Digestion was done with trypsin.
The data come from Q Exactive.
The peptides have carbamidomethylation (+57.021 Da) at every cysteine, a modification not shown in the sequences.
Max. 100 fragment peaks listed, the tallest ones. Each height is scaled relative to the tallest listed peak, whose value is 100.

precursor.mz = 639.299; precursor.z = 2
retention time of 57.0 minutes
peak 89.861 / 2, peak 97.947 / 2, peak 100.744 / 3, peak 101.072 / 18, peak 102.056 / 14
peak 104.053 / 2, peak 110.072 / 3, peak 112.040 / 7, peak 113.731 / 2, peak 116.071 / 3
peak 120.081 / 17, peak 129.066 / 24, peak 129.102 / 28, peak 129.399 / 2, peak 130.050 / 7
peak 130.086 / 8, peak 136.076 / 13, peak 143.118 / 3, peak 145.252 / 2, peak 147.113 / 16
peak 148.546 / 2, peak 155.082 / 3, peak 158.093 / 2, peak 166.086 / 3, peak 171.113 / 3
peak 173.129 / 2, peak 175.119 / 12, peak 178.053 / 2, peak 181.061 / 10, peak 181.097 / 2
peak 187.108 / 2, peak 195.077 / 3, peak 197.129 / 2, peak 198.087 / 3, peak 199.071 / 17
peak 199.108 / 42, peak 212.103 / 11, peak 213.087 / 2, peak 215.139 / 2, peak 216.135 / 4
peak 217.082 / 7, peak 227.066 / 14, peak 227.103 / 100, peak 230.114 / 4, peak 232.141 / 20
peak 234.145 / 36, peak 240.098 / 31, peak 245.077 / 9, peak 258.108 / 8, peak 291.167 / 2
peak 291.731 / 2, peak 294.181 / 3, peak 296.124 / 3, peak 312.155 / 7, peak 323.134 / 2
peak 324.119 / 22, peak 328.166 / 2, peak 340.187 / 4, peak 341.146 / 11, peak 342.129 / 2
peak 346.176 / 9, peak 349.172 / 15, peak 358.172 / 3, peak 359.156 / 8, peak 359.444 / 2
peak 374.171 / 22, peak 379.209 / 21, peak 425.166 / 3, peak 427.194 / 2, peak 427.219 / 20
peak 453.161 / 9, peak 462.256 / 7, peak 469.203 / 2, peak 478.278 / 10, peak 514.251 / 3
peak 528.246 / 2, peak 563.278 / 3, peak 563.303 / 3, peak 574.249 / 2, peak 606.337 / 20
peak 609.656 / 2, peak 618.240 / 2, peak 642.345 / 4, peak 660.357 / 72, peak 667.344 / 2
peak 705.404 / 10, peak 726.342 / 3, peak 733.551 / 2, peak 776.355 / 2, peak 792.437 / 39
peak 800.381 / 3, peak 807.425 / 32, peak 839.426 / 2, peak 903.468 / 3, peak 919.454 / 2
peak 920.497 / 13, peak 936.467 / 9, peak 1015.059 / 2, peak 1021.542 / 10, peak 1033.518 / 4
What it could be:
1. EDPEFPTIDSK (99%)
Theoretical neutral mass: 1276.5823 Da; Intensity explained: 40%; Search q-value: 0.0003; Order taken from the database: E1-D2
Peaks accounted for: 102.056: a1 | 120.081: immonium F | 129.102: y1-H2O | 130.086: y1-NH3 | 147.113: y1 | 216.135: y2-H2O | 217.082: a2 | 227.066: b2-H2O | 234.145: y2 | 245.077: b2 | 324.119: b3-H2O | 328.166: internal FPT-H2O | 342.129: b3 | 346.176: internal FPT | 349.172: y3 | 374.171: internal PEF | 427.219: internal PTID | 453.161: b4-H2O | 462.256: y4 | 514.251: internal PTIDS | 563.303: y5 | 618.240: b5 | 642.345: y6-H2O | 660.357: y6 | 807.425: y7 | 936.467: y8 | 1033.518: y9